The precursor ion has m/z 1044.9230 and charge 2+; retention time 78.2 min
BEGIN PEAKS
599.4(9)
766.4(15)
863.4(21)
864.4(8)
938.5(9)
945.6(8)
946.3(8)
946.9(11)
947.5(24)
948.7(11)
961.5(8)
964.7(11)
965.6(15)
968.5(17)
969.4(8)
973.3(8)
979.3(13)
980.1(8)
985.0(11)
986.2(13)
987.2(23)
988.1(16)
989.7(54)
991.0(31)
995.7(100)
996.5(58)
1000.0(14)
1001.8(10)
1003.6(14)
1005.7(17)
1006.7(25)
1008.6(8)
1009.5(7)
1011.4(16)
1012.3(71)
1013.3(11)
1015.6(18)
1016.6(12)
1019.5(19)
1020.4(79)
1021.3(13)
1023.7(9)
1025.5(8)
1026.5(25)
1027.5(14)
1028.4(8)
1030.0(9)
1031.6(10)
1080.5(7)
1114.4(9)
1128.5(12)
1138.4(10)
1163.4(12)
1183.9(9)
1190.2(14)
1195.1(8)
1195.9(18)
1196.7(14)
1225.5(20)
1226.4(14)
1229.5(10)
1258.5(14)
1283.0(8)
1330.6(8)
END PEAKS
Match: S[+79.9663]PPEMLESDC[+57.0215]PS[+79.9663]PLELK
How sure: 0.90
Mods: phosphorylation on S1, carbamidomethylation on C10 and phosphorylation on S12
Calculated monoisotopic mass: 2087.8234 Da
Precursor mass error: +3.9 ppm
Intensity explained: 20%
Protein: Dual specificity calcium/calmodulin-dependent 3',5'-cyclic nucleotide phosphodiesterase 1B (Pde1b, Q01065)
Species: Mus musculus
Peak assignments: {"y5": 599.4, "y6 or b7-H3PO4": 766.4, "y7": 863.4, "y16^2": 961.5, "b9-H3PO4": 968.5, "b9-H3PO4 isotope": 969.4, "parent-H3PO4^2": 995.7, "y8": 1023.7, "b10-H3PO4": 1128.5, "y9": 1138.4, "y10 or b11-H3PO4": 1225.5}

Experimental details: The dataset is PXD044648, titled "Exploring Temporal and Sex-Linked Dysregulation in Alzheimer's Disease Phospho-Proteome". Source species: Mus musculus. Experimental condition: material: hippocampus; time: 9 months of age; extract: TiO2-enriched phosphopeptides. Digestion was done with trypsin. Acquisition: CID on LTQ Orbitrap Elite. Fragments were measured at unit resolution, so match them within 0.5 m/z.